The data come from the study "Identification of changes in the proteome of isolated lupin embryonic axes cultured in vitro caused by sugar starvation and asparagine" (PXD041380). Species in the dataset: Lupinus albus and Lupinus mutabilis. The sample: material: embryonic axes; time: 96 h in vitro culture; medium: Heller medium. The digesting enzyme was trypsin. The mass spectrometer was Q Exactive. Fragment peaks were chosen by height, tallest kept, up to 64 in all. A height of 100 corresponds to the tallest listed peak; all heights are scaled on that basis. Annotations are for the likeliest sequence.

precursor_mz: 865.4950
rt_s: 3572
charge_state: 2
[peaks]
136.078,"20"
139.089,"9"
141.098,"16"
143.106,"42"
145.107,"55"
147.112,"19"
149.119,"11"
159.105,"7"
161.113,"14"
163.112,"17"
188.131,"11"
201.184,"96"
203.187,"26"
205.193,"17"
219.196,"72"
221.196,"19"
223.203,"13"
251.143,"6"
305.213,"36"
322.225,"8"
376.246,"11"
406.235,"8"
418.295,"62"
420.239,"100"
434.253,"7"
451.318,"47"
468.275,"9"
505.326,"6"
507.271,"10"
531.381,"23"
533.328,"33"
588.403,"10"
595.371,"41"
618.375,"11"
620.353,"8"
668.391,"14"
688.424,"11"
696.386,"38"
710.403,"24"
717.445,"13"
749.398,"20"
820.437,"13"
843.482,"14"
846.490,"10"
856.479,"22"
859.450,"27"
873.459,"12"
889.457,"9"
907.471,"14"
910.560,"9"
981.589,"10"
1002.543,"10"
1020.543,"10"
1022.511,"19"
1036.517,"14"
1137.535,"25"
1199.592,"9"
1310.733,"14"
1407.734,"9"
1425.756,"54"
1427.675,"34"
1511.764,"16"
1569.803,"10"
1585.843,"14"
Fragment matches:
420.239,b1
451.318,y1
305.213,intact tag
856.479,precursor-H2O++
749.398,b4
907.471,b6
1310.733,y10
820.437,b5
507.271,b2
981.589,y7
1002.543,b7-H2O
1020.543,b7
889.457,b6-H2O
910.560,y6
620.353,b3
505.326,y2-NH3
Match: [iTRAQ8plex]-DSLEASISTAK[iTRAQ8plex] (almost certain)
Modifications: an iTRAQ 8-plex tag on the N-terminus and an iTRAQ 8-plex tag on K11; Formula: C60[13C]14H128N18[15N]2O26; Calculated mass: 1728.9719 Da; Precursor error: +2.0 ppm; Share of listed intensity explained: 24%; Bond coverage: 8 of 10